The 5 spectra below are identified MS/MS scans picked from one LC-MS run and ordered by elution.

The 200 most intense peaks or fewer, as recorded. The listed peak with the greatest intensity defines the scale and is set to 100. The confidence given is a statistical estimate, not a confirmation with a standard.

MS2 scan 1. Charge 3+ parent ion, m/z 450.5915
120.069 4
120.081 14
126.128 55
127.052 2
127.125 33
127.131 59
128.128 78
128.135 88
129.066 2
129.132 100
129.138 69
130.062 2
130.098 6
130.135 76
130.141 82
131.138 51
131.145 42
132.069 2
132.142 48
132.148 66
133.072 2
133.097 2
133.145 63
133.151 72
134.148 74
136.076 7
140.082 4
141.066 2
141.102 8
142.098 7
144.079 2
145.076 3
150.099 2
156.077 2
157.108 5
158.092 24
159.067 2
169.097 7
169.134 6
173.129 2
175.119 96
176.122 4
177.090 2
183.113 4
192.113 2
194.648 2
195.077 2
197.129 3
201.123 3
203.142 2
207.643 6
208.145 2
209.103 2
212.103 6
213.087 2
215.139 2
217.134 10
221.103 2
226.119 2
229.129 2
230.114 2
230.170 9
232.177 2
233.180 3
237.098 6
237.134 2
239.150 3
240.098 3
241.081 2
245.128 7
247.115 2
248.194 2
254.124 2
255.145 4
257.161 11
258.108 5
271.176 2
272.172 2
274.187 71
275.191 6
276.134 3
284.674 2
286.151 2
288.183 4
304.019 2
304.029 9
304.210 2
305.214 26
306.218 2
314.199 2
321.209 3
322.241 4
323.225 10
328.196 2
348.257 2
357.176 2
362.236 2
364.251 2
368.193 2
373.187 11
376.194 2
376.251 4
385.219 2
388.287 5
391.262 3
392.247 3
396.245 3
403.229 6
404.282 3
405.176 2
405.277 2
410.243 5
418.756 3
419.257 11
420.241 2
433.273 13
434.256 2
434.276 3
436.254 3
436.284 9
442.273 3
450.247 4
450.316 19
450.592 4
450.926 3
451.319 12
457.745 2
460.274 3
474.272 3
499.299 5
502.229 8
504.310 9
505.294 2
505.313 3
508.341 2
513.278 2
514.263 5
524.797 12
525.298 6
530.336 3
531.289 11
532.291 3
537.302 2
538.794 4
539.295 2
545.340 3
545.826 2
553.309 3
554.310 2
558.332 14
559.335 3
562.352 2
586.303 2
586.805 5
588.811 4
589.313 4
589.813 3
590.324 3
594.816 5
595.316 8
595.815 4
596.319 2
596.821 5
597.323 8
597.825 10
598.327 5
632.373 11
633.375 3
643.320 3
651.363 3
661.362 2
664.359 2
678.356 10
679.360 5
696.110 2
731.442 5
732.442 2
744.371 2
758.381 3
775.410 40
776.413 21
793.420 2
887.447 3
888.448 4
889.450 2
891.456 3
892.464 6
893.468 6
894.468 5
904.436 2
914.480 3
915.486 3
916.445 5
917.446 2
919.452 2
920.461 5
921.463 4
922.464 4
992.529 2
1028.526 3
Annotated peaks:
y1 +R 175.12
y2 +V 274.19
y3 +E 403.23
y4 +Q 531.29
y5 +F 678.36
y6 +P 775.41
b1 +[TMTpro]-N 419.26
b2++ +R 288.18
b4++ +PF 410.24
b5++ +Q 474.27
b6++ +E 538.79
y1-H2O 157.11
y1-NH3 158.09
y2-NH3 257.16
y3-H2O 385.22
y4-H2O 513.28
y4-NH3 514.26
y6-NH3 758.38
y7-NH3 914.48
y7-NH3++ 457.75
b2-NH3 558.33
b3-NH3++ 328.20
a1 391.26
precursor+++ 450.59
PF-CO internal 217.13
QE-CO internal 230.11
QE-H2O internal 240.10
PF internal 245.13
QE internal 258.11
FQ internal 276.13
QEV internal 357.18
PFQ internal 373.19
FQE internal 405.18
PFQE internal 502.23
imm(F) 120.08
tag ion 305.21
reporter 126.13
reporter 127.13
reporter 127.13
reporter 128.13
reporter 128.14
reporter 129.13
reporter 129.14
reporter 130.14
reporter 130.14
reporter 131.14
reporter 131.15
reporter 132.14
reporter 132.15
reporter 133.15
reporter 133.15
reporter 134.15
y1 isotope 176.12
y2 isotope 275.19
tag ion isotope 306.22
precursor+++ isotope 450.93
y4 isotope 532.29
b6++ isotope 539.30
b2-NH3 isotope 559.34
y5 isotope 679.36
y6 isotope 776.41
y7-NH3 isotope 915.49
Leading candidate: [TMTpro]-NRPFQEVR
Match probability: 99%
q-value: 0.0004

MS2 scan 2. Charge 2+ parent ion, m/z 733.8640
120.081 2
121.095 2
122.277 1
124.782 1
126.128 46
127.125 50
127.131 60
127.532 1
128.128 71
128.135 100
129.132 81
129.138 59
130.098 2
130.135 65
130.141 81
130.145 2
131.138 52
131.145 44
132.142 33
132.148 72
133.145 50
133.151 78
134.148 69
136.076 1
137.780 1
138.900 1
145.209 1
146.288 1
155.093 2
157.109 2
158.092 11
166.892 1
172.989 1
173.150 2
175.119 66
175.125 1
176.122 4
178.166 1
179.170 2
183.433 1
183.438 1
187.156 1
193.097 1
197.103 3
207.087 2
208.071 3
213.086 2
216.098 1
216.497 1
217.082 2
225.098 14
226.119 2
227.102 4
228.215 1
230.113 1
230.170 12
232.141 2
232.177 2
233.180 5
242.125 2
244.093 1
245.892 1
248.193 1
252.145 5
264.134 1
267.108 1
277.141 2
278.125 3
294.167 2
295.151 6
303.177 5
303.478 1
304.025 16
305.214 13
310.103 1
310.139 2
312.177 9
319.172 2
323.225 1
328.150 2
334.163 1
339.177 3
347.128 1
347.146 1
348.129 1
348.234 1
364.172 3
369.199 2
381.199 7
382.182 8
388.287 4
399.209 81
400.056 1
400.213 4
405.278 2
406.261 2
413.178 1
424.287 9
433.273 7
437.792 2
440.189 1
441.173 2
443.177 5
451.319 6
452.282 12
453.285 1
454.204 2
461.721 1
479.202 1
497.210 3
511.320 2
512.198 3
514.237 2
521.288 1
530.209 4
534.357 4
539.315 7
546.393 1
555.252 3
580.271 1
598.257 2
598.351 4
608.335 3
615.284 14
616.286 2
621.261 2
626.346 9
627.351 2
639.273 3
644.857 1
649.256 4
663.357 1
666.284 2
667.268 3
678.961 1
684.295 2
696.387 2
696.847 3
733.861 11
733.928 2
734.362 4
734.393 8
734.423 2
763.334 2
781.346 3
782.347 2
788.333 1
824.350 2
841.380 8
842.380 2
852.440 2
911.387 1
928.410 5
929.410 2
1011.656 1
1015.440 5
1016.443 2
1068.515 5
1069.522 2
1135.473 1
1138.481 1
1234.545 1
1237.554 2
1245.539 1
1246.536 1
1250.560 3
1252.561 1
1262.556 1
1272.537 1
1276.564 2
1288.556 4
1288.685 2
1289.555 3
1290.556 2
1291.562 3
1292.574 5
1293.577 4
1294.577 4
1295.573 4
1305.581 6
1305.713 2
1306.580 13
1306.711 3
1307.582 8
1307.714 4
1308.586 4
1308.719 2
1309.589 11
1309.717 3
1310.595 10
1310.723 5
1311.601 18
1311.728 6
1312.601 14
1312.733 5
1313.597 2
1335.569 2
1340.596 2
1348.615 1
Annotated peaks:
y1 +R 175.12
y2 +H 312.18
y3 +S 399.21
y4 +D 514.24
y5 +T 615.28
y7 +PE 841.38
y8 +S 928.41
y9 +S 1015.44
b1 +[TMTpro]-F 452.28
b2 +S 539.32
b3 +S 626.35
b5 +PE 852.44
b7 +TD 1068.52
y1-H2O 157.11
y1-NH3 158.09
y2-H2O 294.17
y2-NH3 295.15
y3-H2O 381.20
y3-NH3 382.18
y4-NH3 497.21
y5-NH3 598.26
y7-NH3 824.35
y8-NH3 911.39
b3-H2O 608.34
a1 424.29
a2 511.32
a3 598.35
precursor++ 733.86
SH-CO internal 197.10
SH-H2O internal 207.09
TD internal 217.08
SH internal 225.10
PE internal 227.10
PET-H2O internal 310.14
PET internal 328.15
TDSH internal 441.17
PETD internal 443.18
PETDS internal 530.21
PETDSH internal 667.27
imm(F) 120.08
tag ion 305.21
reporter 126.13
reporter 127.13
reporter 127.13
reporter 128.13
reporter 128.14
reporter 129.13
reporter 129.14
reporter 130.14
reporter 130.14
reporter 130.15
reporter 131.14
reporter 131.15
reporter 132.14
reporter 132.15
reporter 133.15
reporter 133.15
reporter 134.15
y1 isotope 176.12
y3 isotope 400.21
b1 isotope 453.29
y5 isotope 616.29
b3 isotope 627.35
precursor++ isotope 734.36
y7 isotope 842.38
y8 isotope 929.41
y9 isotope 1016.44
b7 isotope 1069.52
Leading candidate: [TMTpro]-FSSPETDSHR
Match probability: 99%
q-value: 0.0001

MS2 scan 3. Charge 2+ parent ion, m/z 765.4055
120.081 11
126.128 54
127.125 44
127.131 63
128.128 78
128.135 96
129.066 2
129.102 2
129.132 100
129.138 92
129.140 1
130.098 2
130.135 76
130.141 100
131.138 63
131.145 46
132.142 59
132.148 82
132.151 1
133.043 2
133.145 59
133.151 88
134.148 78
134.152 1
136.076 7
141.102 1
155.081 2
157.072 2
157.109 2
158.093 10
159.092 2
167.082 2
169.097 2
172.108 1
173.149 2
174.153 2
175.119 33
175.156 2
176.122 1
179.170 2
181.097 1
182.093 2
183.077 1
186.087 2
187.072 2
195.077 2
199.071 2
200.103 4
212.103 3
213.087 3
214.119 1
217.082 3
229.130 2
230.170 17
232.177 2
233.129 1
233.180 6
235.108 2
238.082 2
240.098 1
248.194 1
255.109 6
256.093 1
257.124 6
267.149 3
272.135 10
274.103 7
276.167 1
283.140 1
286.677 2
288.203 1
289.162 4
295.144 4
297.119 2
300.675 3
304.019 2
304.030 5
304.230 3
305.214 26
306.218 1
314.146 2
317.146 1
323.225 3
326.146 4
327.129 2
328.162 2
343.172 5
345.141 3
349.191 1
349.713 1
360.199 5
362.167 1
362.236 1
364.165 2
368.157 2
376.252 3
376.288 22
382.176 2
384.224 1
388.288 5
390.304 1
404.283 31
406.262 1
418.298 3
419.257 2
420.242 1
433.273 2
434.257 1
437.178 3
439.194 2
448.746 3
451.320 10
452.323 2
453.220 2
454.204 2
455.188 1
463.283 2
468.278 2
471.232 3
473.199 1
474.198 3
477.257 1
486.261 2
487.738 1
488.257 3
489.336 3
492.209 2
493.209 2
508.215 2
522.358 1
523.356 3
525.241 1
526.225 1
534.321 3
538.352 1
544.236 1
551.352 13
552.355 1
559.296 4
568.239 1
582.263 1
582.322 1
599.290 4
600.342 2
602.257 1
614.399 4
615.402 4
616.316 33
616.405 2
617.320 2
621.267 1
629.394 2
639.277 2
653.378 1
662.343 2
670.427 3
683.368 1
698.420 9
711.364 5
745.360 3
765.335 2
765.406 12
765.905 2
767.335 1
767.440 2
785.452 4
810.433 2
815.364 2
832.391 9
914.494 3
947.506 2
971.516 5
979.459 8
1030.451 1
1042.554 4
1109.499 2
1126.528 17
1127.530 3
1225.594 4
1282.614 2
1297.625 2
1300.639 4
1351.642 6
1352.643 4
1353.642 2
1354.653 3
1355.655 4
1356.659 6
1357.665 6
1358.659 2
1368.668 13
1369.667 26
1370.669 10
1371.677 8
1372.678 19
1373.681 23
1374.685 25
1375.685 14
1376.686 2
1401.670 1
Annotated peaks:
y1 +R 175.12
y2 +N 289.16
y3 +A 360.20
y4 +Q 488.26
y5 +A 559.30
y6 +G 616.32
y7 +E 745.36
y8 +S 832.39
y9 +F 979.46
y10 +F 1126.53
b1 +[TMTpro]-V 404.28
b2 +F 551.35
b3 +F 698.42
b4 +S 785.45
b5 +E 914.49
b6 +G 971.52
b7 +A 1042.55
y1-H2O 157.11
y1-NH3 158.09
y2-NH3 272.14
y3-NH3 343.17
y4-NH3 471.23
y6-NH3 599.29
y8-NH3 815.36
y10-NH3 1109.50
b4-H2O 767.44
a1 376.29
a2 523.36
a3 670.43
precursor++ 765.41
GA internal 129.07
AQ-CO internal 172.11
AN internal 186.09
EG internal 187.07
SE-H2O internal 199.07
AQ internal 200.10
SE internal 217.08
FS internal 235.11
SEG-H2O internal 256.09
GAQ internal 257.12
FF-CO internal 267.15
SEG internal 274.10
FF internal 295.14
QAN internal 314.15
GAQA internal 328.16
SEGA internal 345.14
FFS-H2O internal 364.17
FFS internal 382.18
imm(F) 120.08
tag ion 305.21
reporter 126.13
reporter 127.13
reporter 127.13
reporter 128.13
reporter 128.14
reporter 129.13
reporter 129.14
reporter 129.14
reporter 130.14
reporter 130.14
reporter 131.14
reporter 131.15
reporter 132.14
reporter 132.15
reporter 132.15
reporter 133.15
reporter 133.15
reporter 134.15
reporter 134.15
y1 isotope 176.12
tag ion isotope 306.22
b2 isotope 552.36
y6 isotope 617.32
precursor++ isotope 765.91
y10 isotope 1127.53
Leading candidate: [TMTpro]-VFFSEGAQANR
Match probability: 99%
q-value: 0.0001

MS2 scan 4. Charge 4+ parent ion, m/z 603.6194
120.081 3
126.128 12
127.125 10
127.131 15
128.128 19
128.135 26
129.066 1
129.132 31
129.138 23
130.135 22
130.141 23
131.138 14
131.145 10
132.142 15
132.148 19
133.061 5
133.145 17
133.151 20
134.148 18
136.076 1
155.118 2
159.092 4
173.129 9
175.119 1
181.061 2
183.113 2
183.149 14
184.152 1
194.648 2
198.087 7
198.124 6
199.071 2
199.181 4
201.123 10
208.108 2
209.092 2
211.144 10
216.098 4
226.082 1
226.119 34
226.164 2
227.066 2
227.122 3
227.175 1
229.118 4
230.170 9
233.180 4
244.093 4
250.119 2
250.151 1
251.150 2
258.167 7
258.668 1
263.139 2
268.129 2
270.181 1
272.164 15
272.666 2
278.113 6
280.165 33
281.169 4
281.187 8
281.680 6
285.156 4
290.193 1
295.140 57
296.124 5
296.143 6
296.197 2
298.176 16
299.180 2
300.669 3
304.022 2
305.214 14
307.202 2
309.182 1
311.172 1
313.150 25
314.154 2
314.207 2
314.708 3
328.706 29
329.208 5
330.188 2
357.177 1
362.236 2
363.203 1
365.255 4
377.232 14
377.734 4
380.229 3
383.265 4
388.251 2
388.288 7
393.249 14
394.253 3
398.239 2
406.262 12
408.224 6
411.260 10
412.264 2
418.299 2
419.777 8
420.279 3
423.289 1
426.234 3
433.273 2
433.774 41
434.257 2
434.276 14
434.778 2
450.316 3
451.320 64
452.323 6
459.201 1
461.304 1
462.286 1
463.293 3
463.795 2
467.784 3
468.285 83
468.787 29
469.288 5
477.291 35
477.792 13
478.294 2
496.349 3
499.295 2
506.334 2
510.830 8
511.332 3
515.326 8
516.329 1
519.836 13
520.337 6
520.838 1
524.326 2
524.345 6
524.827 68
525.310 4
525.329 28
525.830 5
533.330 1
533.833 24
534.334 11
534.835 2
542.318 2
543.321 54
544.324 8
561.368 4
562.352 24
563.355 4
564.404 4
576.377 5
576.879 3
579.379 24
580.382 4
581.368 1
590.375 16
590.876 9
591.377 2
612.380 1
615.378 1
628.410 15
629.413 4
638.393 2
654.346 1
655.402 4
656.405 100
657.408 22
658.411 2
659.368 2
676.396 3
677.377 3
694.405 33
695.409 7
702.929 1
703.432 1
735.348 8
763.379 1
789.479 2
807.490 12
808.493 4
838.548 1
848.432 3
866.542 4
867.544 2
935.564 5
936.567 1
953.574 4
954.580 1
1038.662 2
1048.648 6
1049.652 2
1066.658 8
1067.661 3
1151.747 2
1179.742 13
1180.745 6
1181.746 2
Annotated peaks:
y1 +K[TMTpro] 451.32
y1++ 226.16
y2 +Q 579.38
y2++ 290.19
y3 +D 694.41
y4 +L 807.49
b1 +[TMTpro]-T 406.26
b2 +H 543.32
b2++ 272.16
b3 +L 656.41
b3++ 328.71
b4++ +P 377.23
b5 +L 866.54
b5++ 433.77
b6 +S 953.57
b6++ 477.29
b7 +L 1066.66
b7++ 533.83
b8 +L 1179.74
b8++ 590.38
b10++ +PQ 702.93
y2-H2O 561.37
y2-NH3 562.35
y2-NH3++ 281.68
y3-H2O 676.40
y3-NH3 677.38
y4-H2O 789.48
b2-H2O 525.31
b3-H2O 638.39
b6-H2O 935.56
b6-H2O++ 468.29
b7-H2O 1048.65
b7-H2O++ 524.83
b8-H2O++ 581.37
a2 515.33
a3 628.41
a5 838.55
a7 1038.66
a8 1151.75
LS-CO internal 173.13
LS-H2O internal 183.11
LP-CO internal 183.15
QS-H2O internal 198.09
PQ-CO internal 198.12
LL-CO internal 199.18
LS internal 201.12
LP internal 211.14
QS internal 216.10
PQ internal 226.12
LL internal 227.18
LD internal 229.12
DQ internal 244.09
HL internal 251.15
PLS-H2O internal 280.17
PQS-H2O internal 295.14
LSL-H2O internal 296.20
PLS internal 298.18
PQS internal 313.15
LSL internal 314.21
LDQ internal 357.18
LPLS internal 411.26
LPQS internal 426.23
PLSLL internal 524.35
PQSLLD internal 654.35
tag ion 305.21
reporter 126.13
reporter 127.13
reporter 127.13
reporter 128.13
reporter 128.14
reporter 129.13
reporter 129.14
reporter 130.14
reporter 130.14
reporter 131.14
reporter 131.15
reporter 132.14
reporter 132.15
reporter 133.15
reporter 133.15
reporter 134.15
LP-CO internal isotope 184.15
PQ internal isotope 227.12
b2++ isotope 272.67
PLS-H2O internal isotope 281.17
PQS-H2O internal isotope 296.14
PLS internal isotope 299.18
PQS internal isotope 314.15
b3++ isotope 329.21
b4++ isotope 377.73
LPLS internal isotope 412.26
b5++ isotope 434.28
b5++ 2nd isotope 434.78
y1 isotope 452.32
b6-H2O++ isotope 468.79
b6-H2O++ 2nd isotope 469.29
b6++ isotope 477.79
b6++ 2nd isotope 478.29
a2 isotope 516.33
b7-H2O++ isotope 525.33
b7-H2O++ 2nd isotope 525.83
b7++ isotope 534.33
b7++ 2nd isotope 534.84
b2 isotope 544.32
y2-NH3 isotope 563.36
y2 isotope 580.38
b8++ isotope 590.88
b8++ 2nd isotope 591.38
a3 isotope 629.41
b3 isotope 657.41
b3 2nd isotope 658.41
y3 isotope 695.41
b10++ isotope 703.43
y4 isotope 808.49
b5 isotope 867.54
b6-H2O isotope 936.57
b6 isotope 954.58
b7-H2O isotope 1049.65
b7 isotope 1067.66
b8 isotope 1180.75
b8 2nd isotope 1181.75
Leading candidate: [TMTpro]-THLPLSLLPQSLLDQK[TMTpro]
Match probability: 99%
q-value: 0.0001

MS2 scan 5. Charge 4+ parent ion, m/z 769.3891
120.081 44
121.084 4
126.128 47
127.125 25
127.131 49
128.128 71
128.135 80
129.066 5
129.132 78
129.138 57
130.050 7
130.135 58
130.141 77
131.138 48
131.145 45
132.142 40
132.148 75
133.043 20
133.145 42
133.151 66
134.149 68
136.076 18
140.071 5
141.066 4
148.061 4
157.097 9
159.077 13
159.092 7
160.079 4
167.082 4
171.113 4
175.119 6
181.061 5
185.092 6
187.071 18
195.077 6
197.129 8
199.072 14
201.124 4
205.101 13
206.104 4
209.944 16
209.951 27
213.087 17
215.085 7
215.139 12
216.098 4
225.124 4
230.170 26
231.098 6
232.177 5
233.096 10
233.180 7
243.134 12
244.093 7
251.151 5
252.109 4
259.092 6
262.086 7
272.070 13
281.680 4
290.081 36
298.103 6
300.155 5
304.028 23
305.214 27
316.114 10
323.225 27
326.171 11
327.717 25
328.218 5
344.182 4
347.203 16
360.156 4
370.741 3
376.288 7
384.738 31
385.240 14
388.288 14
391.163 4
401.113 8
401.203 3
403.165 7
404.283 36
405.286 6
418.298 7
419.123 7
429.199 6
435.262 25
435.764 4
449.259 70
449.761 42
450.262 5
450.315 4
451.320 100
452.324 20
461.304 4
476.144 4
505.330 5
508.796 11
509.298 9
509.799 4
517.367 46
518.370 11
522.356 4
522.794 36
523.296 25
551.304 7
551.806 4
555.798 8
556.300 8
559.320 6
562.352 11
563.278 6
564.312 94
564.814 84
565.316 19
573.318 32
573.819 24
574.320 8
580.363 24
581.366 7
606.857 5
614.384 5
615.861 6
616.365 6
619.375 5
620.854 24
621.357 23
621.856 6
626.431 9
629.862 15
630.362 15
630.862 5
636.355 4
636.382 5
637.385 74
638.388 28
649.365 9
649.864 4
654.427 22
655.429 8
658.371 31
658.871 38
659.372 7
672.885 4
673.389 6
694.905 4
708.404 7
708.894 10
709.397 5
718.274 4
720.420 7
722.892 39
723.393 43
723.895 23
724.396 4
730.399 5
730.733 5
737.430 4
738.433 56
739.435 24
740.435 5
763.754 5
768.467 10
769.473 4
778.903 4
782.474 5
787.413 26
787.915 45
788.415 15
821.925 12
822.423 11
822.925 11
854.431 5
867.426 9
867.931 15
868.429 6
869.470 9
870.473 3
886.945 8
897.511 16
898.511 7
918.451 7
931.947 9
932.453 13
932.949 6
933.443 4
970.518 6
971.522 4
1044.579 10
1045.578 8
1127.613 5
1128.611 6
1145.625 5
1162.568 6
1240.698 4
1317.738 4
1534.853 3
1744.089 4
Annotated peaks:
y1 +K[TMTpro] 451.32
y2 +E 580.36
y3 +G 637.39
y4 +T 738.43
y5 +M 869.47
y6 +T 970.52
b1 +[TMTpro]-V 404.28
b2 +I 517.37
b3 +H 654.43
b3++ 327.72
b4++ +N 384.74
b5 +E 897.51
b5++ 449.26
b6 +F 1044.58
b6++ 522.79
b7 +T 1145.63
b7++ 573.32
b8++ +L 629.86
b9++ +G 658.37
b10++ +E 722.89
b11++ +E 787.41
b12++ +C[Carbamidomethyl] 867.43
b13++ +E 931.95
y2-H2O 562.35
y2-H2O++ 281.68
y3-H2O 619.38
y4-H2O 720.42
b7-H2O 1127.61
b7-NH3 1128.61
b7-H2O++ 564.31
b8-H2O 1240.70
b8-H2O++ 620.85
b9-H2O++ 649.37
b11-NH3++ 778.90
a1 376.29
a3 626.43
TG-H2O internal 141.07
TG internal 159.08
LG internal 171.11
GE internal 187.07
TL-H2O internal 197.13
TM-CO internal 205.10
ET-H2O internal 213.09
TM-H2O internal 215.09
TL internal 215.14
NE-CO internal 216.10
EL-H2O internal 225.12
ET internal 231.10
TM internal 233.10
EL internal 243.13
NE internal 244.09
IH internal 251.15
HN internal 252.11
EE internal 259.09
EC[Carbamidomethyl]-CO internal 262.09
EC[Carbamidomethyl]-H2O internal 272.07
EC[Carbamidomethyl] internal 290.08
GEE-H2O internal 298.10
LGE internal 300.16
GEE internal 316.11
LET-H2O internal 326.17
LET internal 344.18
NEF internal 391.16
EEC[Carbamidomethyl]-H2O internal 401.11
TLGE internal 401.20
C[Carbamidomethyl]EL internal 403.17
EEC[Carbamidomethyl] internal 419.12
LGEE internal 429.20
GEEC[Carbamidomethyl] internal 476.14
imm(F) 120.08
imm(C(cam)) 133.04
tag ion 305.21
reporter 126.13
reporter 127.13
reporter 127.13
reporter 128.13
reporter 128.14
reporter 129.13
reporter 129.14
reporter 130.14
reporter 130.14
reporter 131.14
reporter 131.15
reporter 132.14
reporter 132.15
reporter 133.15
reporter 133.15
reporter 134.15
imm(F) isotope 121.08
TG internal isotope 160.08
TM-CO internal isotope 206.10
b3++ isotope 328.22
b4++ isotope 385.24
b1 isotope 405.29
b5++ isotope 449.76
b5++ 2nd isotope 450.26
y1 isotope 452.32
b2 isotope 518.37
b6++ isotope 523.30
b7-H2O++ isotope 564.81
b7-H2O++ 2nd isotope 565.32
b7++ isotope 573.82
b7++ 2nd isotope 574.32
y2 isotope 581.37
b8-H2O++ isotope 621.36
b8-H2O++ 2nd isotope 621.86
b8++ isotope 630.36
b8++ 2nd isotope 630.86
y3 isotope 638.39
b9-H2O++ isotope 649.86
b3 isotope 655.43
b9++ isotope 658.87
b9++ 2nd isotope 659.37
b10++ isotope 723.39
b10++ 2nd isotope 723.90
b10++ 3rd isotope 724.40
y4 isotope 739.44
y4 2nd isotope 740.44
b11++ isotope 787.92
b11++ 2nd isotope 788.42
b12++ isotope 867.93
b12++ 2nd isotope 868.43
y5 isotope 870.47
b5 isotope 898.51
b13++ isotope 932.45
b13++ 2nd isotope 932.95
b13++ 3rd isotope 933.44
y6 isotope 971.52
b6 isotope 1045.58
Leading candidate: [TMTpro]-VIHNEFTLGEEC[Carbamidomethyl]ELETMTGEK[TMTpro]
Match probability: 99%
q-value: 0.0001

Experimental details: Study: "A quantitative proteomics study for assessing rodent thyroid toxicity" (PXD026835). Derived from Rattus norvegicus. Sample details: strain: Wistar (RjHan:WI), male; material: liver; fraction: 2. Cleavage enzyme: trypsin. Measured on Q Exactive HF (HCD).